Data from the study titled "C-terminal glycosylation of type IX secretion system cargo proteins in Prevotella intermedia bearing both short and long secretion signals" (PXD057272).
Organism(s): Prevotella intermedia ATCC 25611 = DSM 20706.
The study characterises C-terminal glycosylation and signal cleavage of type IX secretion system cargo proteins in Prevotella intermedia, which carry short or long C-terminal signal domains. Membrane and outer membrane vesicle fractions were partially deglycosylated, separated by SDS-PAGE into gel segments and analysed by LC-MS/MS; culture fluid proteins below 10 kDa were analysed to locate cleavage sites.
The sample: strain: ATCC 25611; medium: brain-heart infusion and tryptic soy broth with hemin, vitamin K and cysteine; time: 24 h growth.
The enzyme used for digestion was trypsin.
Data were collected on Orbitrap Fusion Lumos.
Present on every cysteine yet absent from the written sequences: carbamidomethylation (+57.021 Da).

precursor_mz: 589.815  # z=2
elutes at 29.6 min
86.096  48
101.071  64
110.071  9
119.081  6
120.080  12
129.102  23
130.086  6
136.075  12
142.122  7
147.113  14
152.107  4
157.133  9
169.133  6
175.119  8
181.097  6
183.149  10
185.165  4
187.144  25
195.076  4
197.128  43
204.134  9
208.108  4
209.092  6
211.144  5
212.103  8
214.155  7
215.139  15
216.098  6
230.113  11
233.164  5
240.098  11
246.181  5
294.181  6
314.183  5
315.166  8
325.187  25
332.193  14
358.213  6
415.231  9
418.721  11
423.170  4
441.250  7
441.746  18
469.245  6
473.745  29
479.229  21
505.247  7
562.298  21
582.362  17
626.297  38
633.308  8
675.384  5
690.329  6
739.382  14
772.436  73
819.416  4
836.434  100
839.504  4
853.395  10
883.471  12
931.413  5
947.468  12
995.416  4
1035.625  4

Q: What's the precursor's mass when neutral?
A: That works out to 1177.615 Da: (m/z − 1.00728) × 2.

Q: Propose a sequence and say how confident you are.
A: LTQPIFM(+15.99)QGK, 99%

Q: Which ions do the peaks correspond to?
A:
86.10	immonium L/I
101.07	immonium Q
120.08	immonium F
129.10	y1-H2O
130.09	y1-NH3
147.11	y1
183.15	int(PI-CO)
187.14	a2
197.13	b2-H2O
204.13	y2
211.14	int(PI)
212.10	int(TQ-H2O)
215.14	b2
230.11	int(TQ)
314.18	y3-H2O
315.17	y3-NH3
325.19	b3-H2O
332.19	y3
358.21	int(PIF)
415.23	y4-CH4SO
418.72	y7++
423.17	int(FM(+15.99)Q)
479.23	y4
505.25	int(PIFM(+15.99))
562.30	y5-CH4SO
626.30	y5
633.31	int(PIFM(+15.99)Q)
675.38	y6-CH4SO
690.33	int(PIFM(+15.99)QG)
739.38	y6
772.44	y7-CH4SO
819.42	y7-NH3
836.43	y7
947.47	y8-NH3

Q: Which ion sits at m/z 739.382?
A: mz=739.382; ion=y6; description=the last 6 residues (IFMQGK), charge 1+

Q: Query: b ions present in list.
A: b2.

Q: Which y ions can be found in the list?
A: y1, y2, y3, y4, y5, y6 and y7.